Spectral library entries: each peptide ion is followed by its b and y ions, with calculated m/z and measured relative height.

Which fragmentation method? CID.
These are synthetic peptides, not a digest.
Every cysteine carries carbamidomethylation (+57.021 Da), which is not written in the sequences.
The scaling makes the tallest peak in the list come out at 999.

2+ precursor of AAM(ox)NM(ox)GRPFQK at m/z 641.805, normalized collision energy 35
275.171   116 [y2]
290.117   48 [b3]
366.711   10 [y6^2+]
404.160   90 [b4]
422.240   40 [y3]
431.189   17 [b8^2+]
440.229   30 [y7^2+]
504.723   111 [b9^2+]
519.293   999 [y4]
551.195   92 [b5]
568.752   459 [b10^2+]
570.768   558 [y9^2+]
606.287   144 [y10^2+]
675.394   30 [y5]
732.415   383 [y6]
764.318   945 [b7]
861.371   47 [b8]
879.451   88 [y7]
993.493   195 [y8]
1008.439   244 [b9]
1136.498   265 [b10]

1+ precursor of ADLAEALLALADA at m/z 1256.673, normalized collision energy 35
500.235   3 [b5]
571.272   9 [b6]
573.324   4 [y6]
684.356   56 [b7]
686.408   7 [y7]
757.445   5 [y8]
797.440   193 [b8]
868.477   563 [b9]
886.488   4 [y9]
957.525   9 [y10]
981.562   826 [b10]
1052.599   999 [b11]
1070.609   10 [y11]
1167.626   515 [b12]
1185.636   106 [y12]

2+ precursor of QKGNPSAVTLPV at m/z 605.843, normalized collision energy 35
215.139   640 [y2]
257.161   3 [b2]
314.182   3 [b3]
328.223   63 [y3]
342.177   3 [b7^2+]
391.711   12 [b8^2+]
428.225   55 [b4]
429.271   42 [y4]
442.235   46 [b9^2+]
498.777   120 [b10^2+]
525.278   17 [b5]
528.339   72 [y5]
541.814   22 [y11^2+]
612.310   5 [b6]
683.347   51 [b7]
686.408   3 [y7]
782.416   110 [b8]
783.461   111 [y8]
883.463   72 [b9]
897.504   9 [y9]
954.525   13 [y10]
996.547   999 [b10]
1082.620   1 [y11]
1093.600   4 [b11]

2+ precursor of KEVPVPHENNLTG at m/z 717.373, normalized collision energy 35
258.145   31 [b2]
290.171   3 [y3]
357.213   160 [b3]
394.227   3 [b7^2+]
404.214   5 [y4]
441.209   1 [y8^2+]
454.266   49 [b4]
515.769   7 [b9^2+]
518.257   14 [y5]
539.270   13 [y10^2+]
553.334   764 [b5]
572.791   59 [b10^2+]
588.804   20 [y11^2+]
629.333   383 [b11^2+]
647.299   17 [y6]
650.387   17 [b6]
653.325   19 [y12^2+]
679.857   506 [b12^2+]
784.358   26 [y7]
787.446   74 [b7]
881.411   999 [y8]
916.489   58 [b8]
980.480   10 [y9]
1030.532   29 [b9]
1077.532   341 [y10]
1144.575   24 [b10]
1176.601   56 [y11]
1257.659   10 [b11]
1305.643   40 [y12]

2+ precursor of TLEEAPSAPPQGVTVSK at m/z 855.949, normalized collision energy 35
333.213   8 [y3]
344.182   16 [b3]
408.235   10 [y8^2+]
434.261   65 [y4]
473.224   37 [b4]
492.280   3 [y10^2+]
533.329   12 [y5]
535.796   2 [y11^2+]
544.261   212 [b5]
584.322   25 [y12^2+]
590.351   35 [y6]
619.841   24 [y13^2+]
641.314   13 [b6]
684.362   25 [y14^2+]
718.409   9 [y7]
728.346   47 [b7]
748.883   78 [y15^2+]
799.383   502 [b8]
805.425   6 [y16^2+]
815.462   39 [y8]
896.436   10 [b9]
912.515   986 [y9]
983.552   66 [y10]
993.489   2 [b10]
1070.584   32 [y11]
1121.547   19 [b11]
1167.637   999 [y12]
1178.569   7 [b12]
1238.674   87 [y13]
1277.637   83 [b13]
1367.717   21 [y14]
1378.685   13 [b14]
1477.753   50 [b15]
1496.759   5 [y15]
1564.785   17 [b16]

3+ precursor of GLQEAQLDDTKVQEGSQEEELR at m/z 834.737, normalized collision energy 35
288.203   97 [y2]
299.171   41 [b3]
338.169   17 [y5^2+]
402.198   15 [y6^2+]
417.246   92 [y3]
428.214   64 [b4]
474.225   41 [y8^2+]
499.251   184 [b5]
546.288   127 [y4]
600.299   85 [b11^2+]
602.776   295 [y10^2+]
627.310   207 [b6]
649.833   87 [b12^2+]
652.310   156 [y11^2+]
675.331   91 [y5]
716.357   61 [y12^2+]
740.394   332 [b7]
766.881   187 [y13^2+]
778.384   776 [b14^2+]
803.389   285 [y6]
806.894   822 [b15^2+]
824.395   118 [y14^2+]
850.410   4 [b16^2+]
881.908   999 [y15^2+]
890.421   119 [y7]
914.440   87 [b17^2+]
938.450   699 [y16^2+]
947.443   401 [y8]
970.448   89 [b9]
978.961   227 [b18^2+]
1002.479   336 [y17^2+]
1037.998   290 [y18^2+]
1043.482   52 [b19^2+]
1071.495   122 [b10]
1076.485   169 [y9]
1102.519   474 [y19^2+]
1108.004   16 [b20^2+]
1164.546   74 [b21^2+]
1166.549   48 [y20^2+]
1199.590   61 [b11]
1204.544   74 [y10]
1223.091   16 [y21^2+]
1298.659   98 [b12]
1303.612   46 [y11]
1426.717   36 [b13]
1555.760   6 [b14]

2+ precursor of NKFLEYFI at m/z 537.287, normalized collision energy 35
243.145   150 [b2]
252.152   22 [b4^2+]
279.170   516 [y2]
390.214   134 [b3]
398.205   57 [b6^2+]
442.234   387 [y3]
471.740   528 [b7^2+]
480.265   111 [y7^2+]
503.298   999 [b4]
571.276   735 [y4]
632.340   445 [b5]
684.360   95 [y5]
795.404   652 [b6]
831.429   429 [y6]
942.472   491 [b7]
959.524   17 [y7]

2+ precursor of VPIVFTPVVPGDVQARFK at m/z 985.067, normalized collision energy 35
294.181   3 [y2]
310.213   46 [b3]
409.281   30 [b4]
450.282   13 [y3]
509.277   4 [y9^2+]
521.319   27 [y4]
556.349   54 [b5]
608.346   12 [y11^2+]
649.378   30 [y5]
656.872   44 [y12^2+]
657.397   87 [b6]
707.396   64 [y13^2+]
748.446   166 [y6]
754.450   31 [b7]
780.930   77 [y14^2+]
830.464   111 [y15^2+]
838.480   31 [b16^2+]
853.518   87 [b8]
863.473   27 [y7]
887.007   27 [y16^2+]
912.014   44 [b17^2+]
920.495   109 [y8]
935.533   107 [y17^2+]
952.587   357 [b9]
1017.548   568 [y9]
1049.639   8 [b10]
1106.661   9 [b11]
1116.616   110 [y10]
1215.684   38 [y11]
1221.688   55 [b12]
1312.737   999 [y12]
1320.756   11 [b13]
1413.785   280 [y13]
1448.815   5 [b14]
1519.852   3 [b15]
1560.853   143 [y14]
1659.922   25 [y15]
1675.953   8 [b16]
1773.006   17 [y16]
1823.021   6 [b17]
1870.058   1 [y17]

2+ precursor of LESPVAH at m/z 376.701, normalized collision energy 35
156.077   30 [y1]
212.121   10 [y4^2+]
227.114   35 [y2]
243.134   699 [b2]
255.637   10 [y5^2+]
320.158   3 [y6^2+]
326.182   16 [y3]
330.166   318 [b3]
423.235   409 [y4]
427.219   4 [b4]
510.267   999 [y5]
526.287   16 [b5]
597.324   22 [b6]
639.310   47 [y6]

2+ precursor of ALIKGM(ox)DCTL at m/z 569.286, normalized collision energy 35
185.128   202 [b2]
233.150   262 [y2]
242.168   99 [b5^2+]
298.213   300 [b3]
373.199   73 [b7^2+]
393.180   205 [y3]
426.307   228 [b4]
453.215   157 [b8^2+]
477.225   451 [y8^2+]
483.329   102 [b5]
503.738   999 [b9^2+]
508.207   199 [y4]
533.767   130 [y9^2+]
630.364   373 [b6]
655.243   59 [y5]
712.264   695 [y6]
745.391   380 [b7]
840.359   749 [y7]
905.422   684 [b8]
953.443   729 [y8]
1006.470   277 [b9]

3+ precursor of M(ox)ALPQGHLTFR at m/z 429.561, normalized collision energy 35
175.119   14 [y1]
212.121   9 [y3^2+]
219.080   185 [b2]
322.187   12 [y2]
332.164   181 [b3]
337.193   27 [y5^2+]
365.703   38 [y6^2+]
376.181   30 [b7^2+]
423.235   57 [y3]
429.217   3 [b4]
429.733   3 [y7^2+]
432.723   1 [b8^2+]
478.259   999 [y8^2+]
483.247   3 [b9^2+]
534.801   288 [y9^2+]
536.319   72 [y4]
556.781   10 [b10^2+]
557.275   8 [b5]
570.320   146 [y10^2+]
614.297   6 [b6]
673.378   7 [y5]
730.399   26 [y6]
751.356   1 [b7]
858.458   5 [y7]
955.511   3 [y8]
965.487   1 [b9]

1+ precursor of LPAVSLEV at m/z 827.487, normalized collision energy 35
247.129   6 [y2]
282.181   49 [b3]
360.213   9 [y3]
381.250   165 [b4]
447.245   28 [y4]
468.282   226 [b5]
546.313   78 [y5]
581.366   381 [b6]
617.350   10 [y6]
710.408   999 [b7]
714.403   119 [y7]